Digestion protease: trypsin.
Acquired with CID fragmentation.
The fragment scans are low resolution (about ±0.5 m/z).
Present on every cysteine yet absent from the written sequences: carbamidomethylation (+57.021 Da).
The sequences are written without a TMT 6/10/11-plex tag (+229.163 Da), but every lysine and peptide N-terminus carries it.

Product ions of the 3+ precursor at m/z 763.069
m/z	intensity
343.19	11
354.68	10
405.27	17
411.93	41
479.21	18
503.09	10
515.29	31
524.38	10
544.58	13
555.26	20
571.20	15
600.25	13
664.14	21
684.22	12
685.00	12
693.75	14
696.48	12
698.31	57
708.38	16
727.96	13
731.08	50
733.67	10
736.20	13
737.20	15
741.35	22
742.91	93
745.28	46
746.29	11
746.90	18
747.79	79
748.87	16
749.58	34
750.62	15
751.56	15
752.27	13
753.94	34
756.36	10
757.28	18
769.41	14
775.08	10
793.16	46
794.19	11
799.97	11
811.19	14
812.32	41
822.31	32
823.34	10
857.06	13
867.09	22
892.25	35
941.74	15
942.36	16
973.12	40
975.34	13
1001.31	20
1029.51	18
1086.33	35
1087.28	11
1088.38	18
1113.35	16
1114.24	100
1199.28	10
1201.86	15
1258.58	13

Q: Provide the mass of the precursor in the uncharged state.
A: 2286.185 Da, obtained as 3 × (m/z − 1.00728).

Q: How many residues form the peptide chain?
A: A total of 19 residues.

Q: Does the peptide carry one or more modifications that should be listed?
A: Modifications to report: none.

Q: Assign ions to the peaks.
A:
343.19	b1
405.27	y3
503.09	y4-NH3
515.29	y9^2
555.26	b3
600.25	y11^2
664.14	y6
698.31	b11^2
741.35	b5
747.79	b12^2
757.28	parent-H2O^3
793.16	y7
794.19	y7 M+1
812.32	b13^2
867.09	y16^2
892.25	y8
942.36	b16^2
973.12	y18^2
975.34	b7
1029.51	y9
1086.33	y10
1087.28	y10 M+1
1088.38	b8
1199.28	y11
1258.58	b10

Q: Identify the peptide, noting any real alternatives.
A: IPDVSSFLLGHVEGSDMVR (confidence 0.99)

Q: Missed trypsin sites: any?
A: It has none.